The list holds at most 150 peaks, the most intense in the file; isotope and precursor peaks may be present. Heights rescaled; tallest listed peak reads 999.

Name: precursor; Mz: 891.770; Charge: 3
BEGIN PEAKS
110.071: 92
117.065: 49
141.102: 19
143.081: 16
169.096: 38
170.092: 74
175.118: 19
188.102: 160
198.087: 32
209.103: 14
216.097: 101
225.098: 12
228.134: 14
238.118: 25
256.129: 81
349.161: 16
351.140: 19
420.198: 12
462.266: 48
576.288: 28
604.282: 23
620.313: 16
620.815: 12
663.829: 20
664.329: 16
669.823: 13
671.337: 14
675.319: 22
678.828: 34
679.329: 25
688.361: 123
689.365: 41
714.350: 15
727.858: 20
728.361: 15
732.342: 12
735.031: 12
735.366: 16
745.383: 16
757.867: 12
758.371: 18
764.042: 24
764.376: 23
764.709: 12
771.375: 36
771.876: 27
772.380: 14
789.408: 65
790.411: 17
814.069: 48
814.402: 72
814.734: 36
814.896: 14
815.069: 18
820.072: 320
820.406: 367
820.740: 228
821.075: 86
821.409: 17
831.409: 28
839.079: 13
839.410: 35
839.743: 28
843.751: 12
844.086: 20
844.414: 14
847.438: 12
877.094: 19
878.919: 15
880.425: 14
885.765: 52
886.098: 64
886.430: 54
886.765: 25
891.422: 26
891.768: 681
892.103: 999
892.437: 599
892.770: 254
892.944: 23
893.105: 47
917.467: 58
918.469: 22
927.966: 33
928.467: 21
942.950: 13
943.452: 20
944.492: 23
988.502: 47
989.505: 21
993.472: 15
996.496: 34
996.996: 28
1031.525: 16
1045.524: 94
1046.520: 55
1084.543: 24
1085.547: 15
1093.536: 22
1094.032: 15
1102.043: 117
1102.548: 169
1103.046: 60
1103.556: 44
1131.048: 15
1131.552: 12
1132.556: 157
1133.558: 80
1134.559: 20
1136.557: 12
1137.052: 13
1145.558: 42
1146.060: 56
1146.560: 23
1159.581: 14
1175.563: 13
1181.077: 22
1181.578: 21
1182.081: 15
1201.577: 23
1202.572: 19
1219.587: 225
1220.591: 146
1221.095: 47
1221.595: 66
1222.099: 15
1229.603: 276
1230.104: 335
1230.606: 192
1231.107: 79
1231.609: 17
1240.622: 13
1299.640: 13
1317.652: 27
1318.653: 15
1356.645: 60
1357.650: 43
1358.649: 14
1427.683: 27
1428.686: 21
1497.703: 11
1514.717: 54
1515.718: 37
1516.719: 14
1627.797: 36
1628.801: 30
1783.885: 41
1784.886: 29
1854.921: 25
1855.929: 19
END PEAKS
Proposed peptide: (cam)-SAPASPNHAGVLSAHSSGAQTPESLSR
How sure: 60%
Runners-up: none close
Precursor neutral mass: 2672.288 Da
Assigned peaks: parent 3+ 13C (892.103), parent 3+ (891.768), parent 3+ 13C2 (892.437), y25 3+ 13C (820.406), y25 2+ 13C (1230.104), y25 3+ (820.072), y25 2+ (1229.603), parent 3+ 13C3 (892.770), y25 3+ 13C2 (820.740), y12 (1219.587), y25 2+ 13C2 (1230.606), y22 2+ 13C (1102.548), a2 (188.102), y11 (1132.556), y12 13C (1220.591), y6 (688.361), y22 2+ (1102.043), b2 (216.097), y10 (1045.524), imm(H) (110.071), y25 3+ 13C3 (821.075), int. PAS (256.129), y11 13C (1133.558), y25 2+ 13C3 (1231.107), y12 13C2 (1221.595), y7 (789.408), parent-H2O 3+ 13C (886.098), y13 (1356.645), y22 2+ 13C2 (1103.046), y8 (917.467), y23 2+ 13C (1146.060), y10 13C (1046.520), y15 (1514.717), parent-H2O 3+ 13C2 (886.430), parent-H2O 3+ (885.765), a1 (117.065), y4 (462.266), y9 (988.502), y22 2+ 13C3 (1103.556), y13 13C (1357.650), y23 2+ (1145.558), y18 (1783.885), y6 13C (689.365), int. AP (169.096), y15 13C (1515.718), y16 (1627.797), b16 2+ (771.375), y13 2+ (678.828), y20 2+ (996.496), y19 2+ (927.966), b2-H2O (198.087), y16 13C (1628.801), y18 13C (1784.886), int. PNHAGV (576.288), y20 2+ 13C (996.996), b16 2+ 13C (771.876), b14 (1317.652), y14 (1427.683), parent-H2O 3+ 13C3 (886.765), y13 2+ 13C (679.329), y19 (1854.921), int. PAS-H2O (238.118), y23 2+ 13C2 (1146.560), int. PASPNH (604.282), y12-H2O (1201.577), y24 2+ (1181.077), y8 13C (918.469), y22-NH3 2+ (1093.536), y19 2+ 13C (928.467), y9 13C (989.505), y24 2+ 13C (1181.578), y14 13C (1428.686), y11 13C2 (1134.559), b15 2+ (727.858), y26 3+ 13C (844.086), b20 2+ 13C (943.452), y19 13C (1855.929), y1 (175.118), y12-H2O 13C (1202.572), int. AP-CO (141.102), y15 2+ 13C (758.371), y7 13C (790.411), int. PNH (349.161), b15 2+ 13C (728.361), b21 2+ (993.472), y24 2+ 13C2 (1182.081), y22-NH3 2+ 13C (1094.032), b14 13C (1318.653), y14 2+ (714.350), b19 2+ (878.919), b16 2+ 13C2 (772.380), y13 13C2 (1358.649), y6-NH3 (671.337), y15 13C2 (1516.719), b12 (1159.581), int. HA (209.103), int. AGV (228.134), y26 3+ 13C2 (844.414), b20 2+ (942.950), y23-H2O 2+ 13C (1137.052), b14-H2O (1299.640), y13-H2O 2+ (669.823), y26 3+ (843.751), int. HS (225.098), y15 2+ (757.867), int. PNHA (420.198), y23-H2O 2+ (1136.557)

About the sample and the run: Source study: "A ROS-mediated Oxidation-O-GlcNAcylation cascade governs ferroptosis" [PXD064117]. Species: Homo sapiens. Sample conditions: material: immunoprecipitated FOXK2 protein; extract: FOXK2 immunoprecipitation, S-Trap digest. Peptides were produced with trypsin as the protease. For these measurements the instrument was Orbitrap Fusion Lumos and fragmentation was done by HCD.